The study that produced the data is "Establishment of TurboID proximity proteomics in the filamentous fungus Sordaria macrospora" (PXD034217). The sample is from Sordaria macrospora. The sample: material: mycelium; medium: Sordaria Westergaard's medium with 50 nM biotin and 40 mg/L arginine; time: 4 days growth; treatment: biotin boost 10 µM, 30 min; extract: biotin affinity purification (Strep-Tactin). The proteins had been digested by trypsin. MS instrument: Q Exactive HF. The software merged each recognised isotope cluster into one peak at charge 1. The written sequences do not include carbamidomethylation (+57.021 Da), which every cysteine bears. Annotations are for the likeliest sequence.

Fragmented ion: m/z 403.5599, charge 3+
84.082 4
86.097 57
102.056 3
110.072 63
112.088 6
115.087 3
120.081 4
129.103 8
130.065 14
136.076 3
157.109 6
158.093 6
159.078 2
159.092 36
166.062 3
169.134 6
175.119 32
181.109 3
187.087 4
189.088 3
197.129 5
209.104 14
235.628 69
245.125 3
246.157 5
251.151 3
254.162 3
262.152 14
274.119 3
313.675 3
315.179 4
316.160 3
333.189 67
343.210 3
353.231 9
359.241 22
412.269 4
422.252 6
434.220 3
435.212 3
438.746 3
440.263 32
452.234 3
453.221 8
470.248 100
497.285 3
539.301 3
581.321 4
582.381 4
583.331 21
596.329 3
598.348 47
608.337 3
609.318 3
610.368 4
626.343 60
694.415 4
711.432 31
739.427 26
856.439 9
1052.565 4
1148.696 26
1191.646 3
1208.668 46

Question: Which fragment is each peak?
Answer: 175.119 y1, 262.152 y2, 333.189 y3, 470.248 y4, 235.628 y4^2, 583.331 y5, 856.439 y7, 1052.565 y9, 254.162 b2, 353.231 b3, 440.263 b4, 626.343 b5, 313.675 b5^2, 739.427 b6, 438.746 b7^2, 157.109 y1-18, 158.093 y1-17, 245.125 y2-17, 315.179 y3-18, 316.160 y3-17, 452.234 y4-18, 453.221 y4-17, 422.252 b4-18, 608.337 b5-18, 609.318 b5-17, 412.269 a4, 598.348 a5, 711.432 a6, 1208.668 parent, 159.078 int. AS, 169.134 int. PV-28, 181.109 int. HA-28, 197.129 int. PV, 209.104 int. HA, 251.151 int. IH, 274.119 int. SW, 86.097 imm(L/I), 110.072 imm(H), 112.088 imm(R-17), 159.092 imm(W)

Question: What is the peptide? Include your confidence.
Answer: RPVSWIHASR
Estimated confidence: 99%